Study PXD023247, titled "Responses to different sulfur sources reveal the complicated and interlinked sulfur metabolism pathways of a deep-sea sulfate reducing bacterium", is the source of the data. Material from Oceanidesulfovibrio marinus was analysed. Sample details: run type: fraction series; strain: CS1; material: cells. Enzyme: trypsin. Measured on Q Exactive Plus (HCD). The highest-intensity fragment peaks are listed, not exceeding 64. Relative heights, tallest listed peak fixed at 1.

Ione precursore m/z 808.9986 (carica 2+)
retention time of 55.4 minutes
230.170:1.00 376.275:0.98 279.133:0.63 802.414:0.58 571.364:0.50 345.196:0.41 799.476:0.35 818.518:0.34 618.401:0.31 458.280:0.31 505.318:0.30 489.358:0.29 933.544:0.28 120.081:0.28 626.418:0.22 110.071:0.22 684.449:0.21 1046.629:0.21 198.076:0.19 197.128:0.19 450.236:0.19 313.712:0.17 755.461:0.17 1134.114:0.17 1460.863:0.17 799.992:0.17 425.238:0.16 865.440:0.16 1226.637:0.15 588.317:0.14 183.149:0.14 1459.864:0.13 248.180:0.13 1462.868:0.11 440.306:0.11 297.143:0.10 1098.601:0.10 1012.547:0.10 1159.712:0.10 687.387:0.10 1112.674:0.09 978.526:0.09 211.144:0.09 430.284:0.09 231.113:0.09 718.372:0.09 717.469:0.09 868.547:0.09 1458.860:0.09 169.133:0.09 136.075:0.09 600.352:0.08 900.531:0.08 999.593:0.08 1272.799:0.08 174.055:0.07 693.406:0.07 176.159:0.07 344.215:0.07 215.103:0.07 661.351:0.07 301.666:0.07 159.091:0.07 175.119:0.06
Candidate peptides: {"[+229.1629]-DLLIDTVLEK[+229.1629]": 0.99}
PTMs: a TMT 6/10/11-plex tag on the N-terminus and a TMT 6/10/11-plex tag on K10
Chemical formula: C68[13C]8H131N13[15N]2O22
Calculated mass: 1615.9802 Da
Mass error: +1.5 ppm
Explained intensity: 48%
Bonds covered: 9 of 9
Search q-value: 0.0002
Precursor neutral mass: 1615.983 Da
Residues the ladder does not order: none
Ions assigned: tag ion 230.170; b1 345.196; y1 376.275; a2 430.284; b2 458.280; y2 505.318; b3 571.364; y3 618.401; b4 684.449; y4 717.469; b5 799.476; prec-18^2 799.992; y5 818.518; b6 900.531; y6 933.544; b7 999.593; y7 1046.629; b8 1112.674; y8 1159.712; y9 1272.799